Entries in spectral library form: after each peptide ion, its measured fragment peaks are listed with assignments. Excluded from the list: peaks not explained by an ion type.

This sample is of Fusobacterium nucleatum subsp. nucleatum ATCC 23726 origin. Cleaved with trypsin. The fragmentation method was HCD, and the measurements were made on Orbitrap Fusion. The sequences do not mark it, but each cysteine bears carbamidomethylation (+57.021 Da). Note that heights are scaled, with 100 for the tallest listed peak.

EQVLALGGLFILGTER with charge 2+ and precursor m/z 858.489
157.134 9 internal-LA-CO
175.119 19 y1
185.129 13 internal-LA
185.165 7 internal-VL-CO
213.160 12 internal-VL
228.135 11 internal-QV
240.098 47 b2-H2O
241.082 8 b2-NH3
258.109 61 b2
284.198 7 internal-VLA
339.167 51 b3-H2O
341.219 8 internal-QVL
357.178 28 b3
375.204 7 internal-GGLF
452.252 17 b4-H2O
462.232 16 y4
470.263 7 b4
523.290 7 b5-H2O
541.301 7 b5
575.317 13 y5
688.401 10 y6
694.379 8 b7-NH3
835.470 20 y7
948.553 7 y8
1005.576 25 y9
1062.597 100 y10
1175.682 60 y11
1246.719 58 y12
1359.803 32 y13
1458.874 13 y14
How sure: near certain, 99%

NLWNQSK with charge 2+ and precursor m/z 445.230
101.071 11 Imm-Q
129.103 37 y1-H2O
130.087 17 y1-NH3
147.113 31 y1
159.092 35 Imm-W
200.140 100 a2
211.108 14 b2-NH3
216.135 6 y2-H2O
228.135 9 b2
234.145 22 y2
344.194 16 y3-H2O
345.178 23 y3-NH3
362.204 12 y3
429.189 6 internal-WNQ
459.221 14 y4-NH3
476.247 33 y4
645.300 8 y5-NH3
662.327 23 y5
How sure: near certain, 99%

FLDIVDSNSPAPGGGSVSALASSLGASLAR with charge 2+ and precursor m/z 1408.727
175.119 22 y1
233.165 26 a2
258.145 30 internal-VSA
261.160 27 b2
266.150 35 internal-PAP
328.188 13 internal-DIV
376.187 100 b3
446.273 16 y4
461.277 30 a4
489.271 25 b4
574.331 32 y6
687.420 14 y7
774.448 16 y8
829.446 20 y19++
861.480 40 y9
932.517 39 y10
1045.603 21 y11
1116.640 22 y12
1203.669 38 y13
1657.888 86 y19
1825.979 50 y21
1913.007 13 y22
How sure: near certain, 99%

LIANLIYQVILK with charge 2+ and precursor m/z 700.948
129.102 5 y1-H2O
130.086 4 y1-NH3
136.076 4 Imm-Y
147.113 10 y1
185.129 3 internal-IA
186.088 24 internal-AN
199.181 100 a2
200.140 9 internal-NL-CO
213.160 4 internal-VI
227.176 46 b2
228.135 12 internal-NL
260.198 13 y2
277.155 4 internal-IY
292.130 26 internal-YQ
298.213 8 b3
299.172 37 internal-IAN
326.245 3 internal-VIL
341.219 16 internal-NLI
373.282 14 y3
384.262 7 a4
391.199 26 internal-YQV
395.230 11 b4-NH3
405.214 21 internal-IYQ
412.257 22 b4
454.304 4 internal-QVIL
472.351 12 y4
497.346 3 a5
504.283 26 internal-NLIY
508.314 5 b5-NH3
518.299 5 internal-LIYQ
525.341 7 b5
583.384 4 y5-NH3
600.410 8 y5
763.473 35 y6
876.558 20 y7
989.641 6 y8
1103.685 6 y9
1174.722 13 y10
How sure: near certain, 99%

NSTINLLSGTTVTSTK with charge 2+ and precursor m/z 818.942
147.113 32 y1
183.113 12 internal-LS-H2O
184.072 13 b2-H2O
187.144 21 internal-TI-CO
197.128 19 internal-TI-H2O
200.140 17 internal-IN-CO
201.123 27 internal-LS
202.082 44 b2
215.139 12 internal-TI
228.134 43 internal-IN
248.160 14 y2
258.145 16 internal-LSG
285.120 96 b3-H2O
303.131 18 b3
329.182 15 internal-TIN
335.193 25 y3
341.219 21 internal-INL
398.204 28 b4-H2O
436.241 59 y4
513.233 13 b5-NH3
535.310 20 y5
636.357 23 y6
643.342 12 b6
737.408 11 y7
794.426 42 y8
863.450 12 y9-H2O
881.458 100 y9
976.531 12 y10-H2O
994.542 71 y10
1107.625 22 y11
1221.669 50 y12
1334.751 10 y13
How sure: near certain, 99%

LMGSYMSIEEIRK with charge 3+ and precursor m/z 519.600
136.076 84 Imm-Y
147.113 10 y1
173.129 7 internal-SI-CO
189.069 6 internal-MG
201.124 5 internal-SI
215.139 5 internal-IE-CO
217.137 46 a2
223.108 12 internal-SY-CO
243.134 4 internal-IE
245.132 6 b2
251.103 6 internal-SY
258.091 6 internal-MGS-H2O
276.102 12 internal-MGS
290.114 35 internal-GSY-H2O
303.214 6 y2
308.125 12 internal-GSY
416.299 22 y3
437.754 6 y7++
439.165 4 internal-MGSY
503.274 5 y8++
545.342 19 y4
619.322 10 y10-H2O++
656.375 5 y5-H2O
656.835 6 y11++
674.384 52 y5
787.468 34 y6
856.491 7 y7-H2O
857.480 4 y7-NH3
874.500 100 y7
987.531 5 y8-H2O
1005.540 46 y8
1168.602 9 y9
1312.658 4 y11
How sure: near certain, 99%